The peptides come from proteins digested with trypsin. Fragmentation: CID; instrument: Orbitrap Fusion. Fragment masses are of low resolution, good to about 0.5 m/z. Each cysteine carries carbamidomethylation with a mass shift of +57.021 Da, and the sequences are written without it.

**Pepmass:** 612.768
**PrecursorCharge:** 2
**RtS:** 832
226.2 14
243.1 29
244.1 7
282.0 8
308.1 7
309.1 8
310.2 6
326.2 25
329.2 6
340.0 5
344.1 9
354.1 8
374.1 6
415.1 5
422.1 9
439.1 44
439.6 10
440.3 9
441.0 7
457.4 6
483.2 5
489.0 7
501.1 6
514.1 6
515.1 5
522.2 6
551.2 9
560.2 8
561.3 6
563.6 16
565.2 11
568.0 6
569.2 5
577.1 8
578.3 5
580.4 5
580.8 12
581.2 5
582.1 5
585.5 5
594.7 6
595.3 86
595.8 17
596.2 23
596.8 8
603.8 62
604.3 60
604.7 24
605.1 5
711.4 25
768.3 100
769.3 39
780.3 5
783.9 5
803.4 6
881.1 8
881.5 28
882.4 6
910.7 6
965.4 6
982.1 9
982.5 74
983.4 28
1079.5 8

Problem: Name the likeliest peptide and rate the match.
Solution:
#1 NQTIGCEM(ox)QK, near certain

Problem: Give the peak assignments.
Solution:
- y3+, 422.1
- y4+, 551.2
- y5+, 711.4
- y6+, 768.3
- y7+, 881.5
- y8+, 982.5
- b2+, 243.1
- b3+, 344.1
- b5+, 514.1
- b7+, 803.4
- y8-NH3+, 965.4
- b2-NH3+, 226.2
- b3-H2O+, 326.2
- b4-H2O+, 439.1
- parent-H2O++, 603.8
- y6+ iso1, 769.3
- y7+ iso1, 882.4
- y8+ iso1, 983.4